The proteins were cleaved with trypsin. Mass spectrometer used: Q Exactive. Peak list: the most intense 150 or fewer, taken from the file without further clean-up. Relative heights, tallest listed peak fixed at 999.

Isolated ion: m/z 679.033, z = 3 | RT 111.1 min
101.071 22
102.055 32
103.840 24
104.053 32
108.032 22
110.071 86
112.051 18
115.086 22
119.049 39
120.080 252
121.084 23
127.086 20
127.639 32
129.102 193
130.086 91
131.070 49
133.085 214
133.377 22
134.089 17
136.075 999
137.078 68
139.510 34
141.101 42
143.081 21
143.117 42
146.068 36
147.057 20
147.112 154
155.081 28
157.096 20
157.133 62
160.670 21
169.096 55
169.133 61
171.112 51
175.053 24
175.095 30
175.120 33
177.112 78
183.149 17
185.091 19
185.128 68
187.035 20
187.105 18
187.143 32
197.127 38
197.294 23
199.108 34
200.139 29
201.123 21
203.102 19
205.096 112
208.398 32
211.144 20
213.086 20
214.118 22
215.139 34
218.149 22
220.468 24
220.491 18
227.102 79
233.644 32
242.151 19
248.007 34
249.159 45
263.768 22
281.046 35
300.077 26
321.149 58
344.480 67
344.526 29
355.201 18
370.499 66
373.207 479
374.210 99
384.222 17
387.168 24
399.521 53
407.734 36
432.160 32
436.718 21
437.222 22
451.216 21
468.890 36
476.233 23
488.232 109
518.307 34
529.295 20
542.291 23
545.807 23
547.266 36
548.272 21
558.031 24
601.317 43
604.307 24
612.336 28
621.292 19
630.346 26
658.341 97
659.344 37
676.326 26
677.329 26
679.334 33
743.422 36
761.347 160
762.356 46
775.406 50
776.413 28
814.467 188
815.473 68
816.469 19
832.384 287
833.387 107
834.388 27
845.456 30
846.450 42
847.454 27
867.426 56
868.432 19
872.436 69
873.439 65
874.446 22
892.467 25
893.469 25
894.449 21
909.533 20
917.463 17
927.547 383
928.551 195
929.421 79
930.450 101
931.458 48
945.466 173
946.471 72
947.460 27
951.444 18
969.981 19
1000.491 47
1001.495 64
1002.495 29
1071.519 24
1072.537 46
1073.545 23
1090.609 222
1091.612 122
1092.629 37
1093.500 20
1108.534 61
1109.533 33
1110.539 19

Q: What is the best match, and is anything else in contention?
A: KATLDTLALYLACGIDPEK
Certainty: firm

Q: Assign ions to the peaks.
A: 136.075: imm. Y, 373.207: y3, 927.547: b9, 832.384: y8, 1090.609: b10, 928.551: b9 M+1, 129.102: y1-H2O, 814.467: b8, 945.466: y9, 761.347: y7, 147.112: y1, 1091.612: b10 M+1, 488.232: y4, 833.387: y8 M+1, 374.210: y3 M+1, 658.341: y6, 130.086: y1-NH3, 227.102: PE internal, 946.471: y9 M+1, 137.078: imm. Y M+1, 815.473: b8 M+1, 185.128: LA internal, 157.133: LA-CO internal, 1108.534: y10, 171.112: GI internal, 762.356: y7 M+1, 601.317: y5, 143.117: GI-CO internal, 197.127: TL-H2O internal, 659.344: y6 M+1, 743.422: b7, 407.734: b8(2+), 215.139: TL internal, 199.108: PE-CO internal, 1109.533: y10 M+1, 102.055: imm. E, 187.143: TL-CO internal, 200.139: b2, 612.336: b6-H2O, 834.388: y8 M+2, 630.346: b6, 175.053: AC internal, 545.807: b10(2+), 529.295: b5, 147.057: AC-CO internal, 213.086: DP internal, 909.533: b9-H2O, 1110.539: y10 M+2, 816.469: b8 M+2, 185.091: DP-CO internal, 355.201: y3-H2O, 187.105: y3(2+)

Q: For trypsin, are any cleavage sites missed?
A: 1, on the C-terminal side of K1.